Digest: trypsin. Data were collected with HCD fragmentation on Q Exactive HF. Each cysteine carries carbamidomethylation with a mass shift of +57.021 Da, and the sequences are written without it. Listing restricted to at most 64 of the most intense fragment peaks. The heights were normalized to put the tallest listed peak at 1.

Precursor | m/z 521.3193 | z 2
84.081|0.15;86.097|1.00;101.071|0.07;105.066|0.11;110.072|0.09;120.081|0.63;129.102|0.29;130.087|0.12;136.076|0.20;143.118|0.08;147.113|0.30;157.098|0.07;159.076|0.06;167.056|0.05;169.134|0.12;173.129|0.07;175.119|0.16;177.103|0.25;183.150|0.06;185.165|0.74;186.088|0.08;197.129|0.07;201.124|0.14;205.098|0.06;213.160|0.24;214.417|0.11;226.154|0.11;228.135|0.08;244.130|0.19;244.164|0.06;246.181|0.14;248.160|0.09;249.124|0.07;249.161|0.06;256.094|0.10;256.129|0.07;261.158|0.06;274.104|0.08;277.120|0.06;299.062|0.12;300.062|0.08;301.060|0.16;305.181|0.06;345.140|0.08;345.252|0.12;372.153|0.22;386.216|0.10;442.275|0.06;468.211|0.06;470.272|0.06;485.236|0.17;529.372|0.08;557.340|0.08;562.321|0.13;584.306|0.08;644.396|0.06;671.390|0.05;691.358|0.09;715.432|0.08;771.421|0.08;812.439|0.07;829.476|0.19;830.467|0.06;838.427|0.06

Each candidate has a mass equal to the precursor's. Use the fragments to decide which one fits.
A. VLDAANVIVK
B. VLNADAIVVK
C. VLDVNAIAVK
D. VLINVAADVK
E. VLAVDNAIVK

Candidate B, VLNADAIVVK. b and y ion matches: 5 for A, 9 for B, 4 for C, 4 for D and 4 for E.

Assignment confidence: 99%
Assigned peaks: 84.081 -> imm(K-NH3); 86.097 -> imm(L/I); 129.102 -> y1-H2O; 130.087 -> y1-NH3; 147.113 -> y1; 185.165 -> a2; 213.160 -> b2; 246.181 -> y2; 345.252 -> y3; 372.153 -> internal NADA; 529.372 -> y5; 584.306 -> b6; 644.396 -> y6; 715.432 -> y7; 829.476 -> y8